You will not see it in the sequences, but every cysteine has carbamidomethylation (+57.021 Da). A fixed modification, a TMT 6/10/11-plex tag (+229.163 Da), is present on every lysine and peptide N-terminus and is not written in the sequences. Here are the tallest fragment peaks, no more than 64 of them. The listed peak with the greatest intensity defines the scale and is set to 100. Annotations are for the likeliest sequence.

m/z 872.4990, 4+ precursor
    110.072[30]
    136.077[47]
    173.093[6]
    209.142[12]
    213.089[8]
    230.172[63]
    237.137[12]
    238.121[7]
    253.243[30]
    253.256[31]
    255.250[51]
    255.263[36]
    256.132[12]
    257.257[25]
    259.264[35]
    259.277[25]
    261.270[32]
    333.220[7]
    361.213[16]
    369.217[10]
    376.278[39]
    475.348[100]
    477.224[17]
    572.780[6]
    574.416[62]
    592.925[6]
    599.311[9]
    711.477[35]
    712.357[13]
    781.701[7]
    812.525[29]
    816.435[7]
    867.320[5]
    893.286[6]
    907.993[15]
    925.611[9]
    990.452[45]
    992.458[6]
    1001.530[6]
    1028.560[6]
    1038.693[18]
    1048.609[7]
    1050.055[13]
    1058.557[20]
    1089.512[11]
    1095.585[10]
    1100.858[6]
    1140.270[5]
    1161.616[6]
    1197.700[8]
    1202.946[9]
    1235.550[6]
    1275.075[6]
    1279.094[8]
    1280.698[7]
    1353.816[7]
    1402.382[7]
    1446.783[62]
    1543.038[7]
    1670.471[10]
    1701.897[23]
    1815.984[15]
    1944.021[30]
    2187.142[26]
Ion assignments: 376.278 = y1+; 475.348 = y2+; 574.416 = y3+; 711.477 = y4+; 812.525 = y5+; 925.611 = y6+; 1038.693 = y7+; 361.213 = b1+; 712.357 = b4+; 990.452 = b6+; 1089.512 = b7+; 1446.783 = b8+; 1701.897 = b11+; 907.993 = b12++; 1944.021 = b13+; 1058.557 = b15++; 2187.142 = b16+; 1050.055 = b15-NH3++; 333.220 = a1+; 173.093 = int. TA; 209.142 = int. HV-CO; 237.137 = int. HV; 238.121 = int. PSA-H2O; 256.132 = int. PSA; 369.217 = int. PSAI; 599.311 = int. PSAIET; 110.072 = imm H; 136.077 = imm Y; 230.172 = tag ion
Suggested sequence: MYSTYDVKPSAIETAAYVLLTHVVK (99%)
Modifications: only the fixed ones
Molecular formula: C153[13C]12H263N32[15N]3O44S
Calculated monoisotopic mass: 3485.9453 Da
Mass error: +6.2 ppm
Matched intensity: 62%
Backbone bonds with an ion: 17 of 24
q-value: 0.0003
From protein: CD109 antigen (MGAL_10B063223, A0A8B6BTN2)
Precursor neutral mass: 3485.967 Da

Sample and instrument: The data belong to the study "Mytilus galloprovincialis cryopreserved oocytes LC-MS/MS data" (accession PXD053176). organism=Mytilus galloprovincialis. Sample conditions: material: oocytes; multiplexed conditions: seawater control, DMSO 1.5 M, ethylene glycol 1.5 M, each cryoprotectant with flash freezing or monitored slow freezing; fraction: 8. Protease: trypsin. Recorded on LTQ Orbitrap Elite.